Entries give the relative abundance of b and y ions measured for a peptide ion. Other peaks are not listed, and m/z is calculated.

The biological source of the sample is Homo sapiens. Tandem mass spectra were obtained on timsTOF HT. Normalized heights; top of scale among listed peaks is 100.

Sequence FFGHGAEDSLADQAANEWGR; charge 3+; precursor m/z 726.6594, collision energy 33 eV
418.220 87 y3
531.238 51 b10++
546.246 74 b5
547.262 46 y4
559.255 68 y10++
617.283 68 b6
624.270 62 b12++
661.305 73 y5
688.299 100 b13++
723.818 68 b14++
732.342 59 y6
746.326 48 b7
803.379 71 y7
880.879 89 b17++
931.438 44 y8
948.385 41 b9
1046.465 56 y9
1061.469 68 b10
1117.502 35 y10
1132.506 43 b11

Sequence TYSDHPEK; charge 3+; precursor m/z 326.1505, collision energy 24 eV
255.637 25 y4++
265.118 16 b2
276.155 80 y2
351.148 60 b6++
356.667 100 y6++
373.208 47 y3
467.177 43 b4
510.267 52 y4
625.294 81 y5
712.326 82 y6

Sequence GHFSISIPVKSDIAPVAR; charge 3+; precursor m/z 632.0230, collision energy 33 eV
342.156 29 b3
429.188 36 b4
442.277 33 y4
478.780 73 y9++
513.314 36 y5
533.806 43 b10++
542.272 18 b5
576.840 37 y11++
626.398 36 y6
629.304 32 b6
633.382 51 y12++
634.835 33 b12++
676.898 24 y13++
733.440 51 y14++
741.425 64 y7
742.388 38 b7
776.956 100 y15++
828.457 77 y8
839.441 48 b8
850.491 39 y16++
956.552 23 y9
1152.674 15 y11
1265.758 25 y12

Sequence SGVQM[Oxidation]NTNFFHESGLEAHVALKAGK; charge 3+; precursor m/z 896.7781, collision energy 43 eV
403.266 52 y4
447.780 52 y9++
516.350 84 y5
587.388 56 y6
633.266 51 b6
686.456 100 y7
705.391 46 y14++
773.920 96 y15++
823.515 29 y8
848.357 35 b8
894.552 39 y9
978.010 31 y18++
1023.595 71 y10
1028.534 61 y19++
1051.473 34 b19++
1085.556 53 y20++
1159.073 37 y21++

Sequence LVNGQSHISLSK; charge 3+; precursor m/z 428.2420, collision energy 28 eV
213.160 27 b2
234.145 39 y2
342.706 20 y6++
347.229 21 y3
386.222 54 y7++
434.261 100 y4
478.762 34 y9++
535.783 47 y10++
547.345 52 y5
585.317 24 y11++
684.404 26 y6
736.374 28 b7
771.436 57 y7
899.495 30 y8
936.490 39 b9
956.516 18 y9
1070.559 23 y10

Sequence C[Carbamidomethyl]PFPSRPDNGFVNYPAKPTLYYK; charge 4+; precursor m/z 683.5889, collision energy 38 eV
310.176 32 y2
392.716 42 y6++
405.159 55 b3
456.763 26 y7++
473.239 32 y3
479.216 13 b8++
502.212 29 b4
536.237 21 b9++
540.808 29 y9++
564.748 56 b10++
586.324 40 y4
589.244 20 b5
622.340 28 y10++
638.282 28 b11++
679.361 26 y11++
687.371 14 y5
687.817 32 b12++
744.838 44 b13++
745.345 28 b6
784.424 100 y6
826.370 19 b14++
874.896 29 b15++
912.519 26 y7
957.425 24 b8
974.462 26 b17++
983.556 53 y8
1071.468 15 b9
1080.609 22 y9
1115.568 33 y19++
1128.489 17 b10
1164.095 27 y20++
1237.629 15 y21++
1243.672 15 y10
1275.557 16 b11
1357.715 25 y11
1374.626 26 b12
1488.669 26 b13

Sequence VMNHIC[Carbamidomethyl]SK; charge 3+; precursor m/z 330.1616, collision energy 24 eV
379.684 100 y6++
394.175 87 y3
507.260 39 y4
644.318 77 y5
758.361 56 y6

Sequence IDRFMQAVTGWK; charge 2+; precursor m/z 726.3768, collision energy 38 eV
333.192 57 y2
390.214 95 y3
491.261 52 y4
532.288 26 b4
590.330 66 y5
661.367 57 y6
663.328 41 b5
789.425 50 y7
791.387 41 b6
862.424 38 b7
920.466 59 y8
961.492 30 b8
1062.540 33 b9
1067.534 26 y9
1119.562 100 b10
1305.641 30 b11

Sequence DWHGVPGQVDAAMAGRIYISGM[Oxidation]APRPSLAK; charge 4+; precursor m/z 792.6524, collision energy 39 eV
439.172 73 b3
496.194 32 b4
595.262 100 b5
692.315 59 b6
768.473 59 y7
1003.537 69 y19++
1063.018 61 b20++
1091.490 40 b10
1096.569 94 y21++
1146.104 43 y22++
1162.528 29 b11

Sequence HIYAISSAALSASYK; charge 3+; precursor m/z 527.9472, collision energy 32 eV
251.150 63 b2
310.176 48 y2
370.203 76 y7++
397.208 93 y3
468.245 51 y4
485.251 99 b4
555.277 39 y5
598.335 41 b5
668.361 100 y6
685.367 59 b6
739.398 57 y7
772.399 65 b7
810.436 26 y8
843.436 39 b8
897.468 36 y9
914.473 34 b9
984.500 57 y10

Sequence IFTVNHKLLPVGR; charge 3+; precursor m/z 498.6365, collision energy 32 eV
261.160 33 b2
331.209 36 y3
362.207 30 b3
428.262 66 y4
460.295 44 y8++
517.317 53 y9++
541.346 44 y5
617.375 55 y11++
654.430 59 y6
690.909 36 y12++
782.525 100 y7
840.473 20 b7
919.584 23 y8
953.557 23 b8
1033.626 20 y9